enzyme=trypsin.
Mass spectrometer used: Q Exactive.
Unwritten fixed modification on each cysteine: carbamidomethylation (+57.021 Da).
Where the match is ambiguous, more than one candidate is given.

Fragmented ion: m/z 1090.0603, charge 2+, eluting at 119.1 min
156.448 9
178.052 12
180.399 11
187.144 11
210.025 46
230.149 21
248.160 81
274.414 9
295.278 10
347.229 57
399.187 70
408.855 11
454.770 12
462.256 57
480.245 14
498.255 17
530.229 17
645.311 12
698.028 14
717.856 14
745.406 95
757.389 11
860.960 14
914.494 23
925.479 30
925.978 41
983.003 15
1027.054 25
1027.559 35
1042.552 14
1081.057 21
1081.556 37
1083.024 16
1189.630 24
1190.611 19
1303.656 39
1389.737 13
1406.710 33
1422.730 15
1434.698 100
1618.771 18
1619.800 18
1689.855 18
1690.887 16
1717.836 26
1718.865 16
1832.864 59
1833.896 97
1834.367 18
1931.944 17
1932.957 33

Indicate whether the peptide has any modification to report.
Negative.

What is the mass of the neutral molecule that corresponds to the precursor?
A neutral mass of 2178.106 Da follows from (m/z − 1.00728) × 2.

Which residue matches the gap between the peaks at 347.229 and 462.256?
The peaks are 115.027 apart, matching aspartate (D) with residue mass 115.027.

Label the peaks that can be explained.
ion	m/z
y2 +TK	248.16
y3 +V	347.23
y4 +D	462.26
y7 +PSV	745.41
y15²⁺	860.96
y16²⁺ +E	925.48
y17²⁺ +D	983.00
b6	645.31
b8 +IR	914.49
b9 +Q	1042.55
b10 +F	1189.63
b11 +N	1303.66
b12 +M	1434.70
b12²⁺	717.86
b14 +PS	1618.77
b15 +V	1717.84
b16 +D	1832.86
b17 +V	1931.94
y2-H2O	230.15
b13-H2O²⁺	757.39
a2	187.14
a12	1406.71
a15	1689.86
p-H2O²⁺	1081.06
p-NH3²⁺	1081.56
internal PSVD	399.19
internal PSVDV	498.26
y16²⁺ M+1	925.98
b17 M+1	1932.96

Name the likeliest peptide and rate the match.
ITDESVIRQFNMPSVDVTK
P(correct): 99%

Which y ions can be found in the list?
y2, y3, y4, y7, y15, y16 and y17.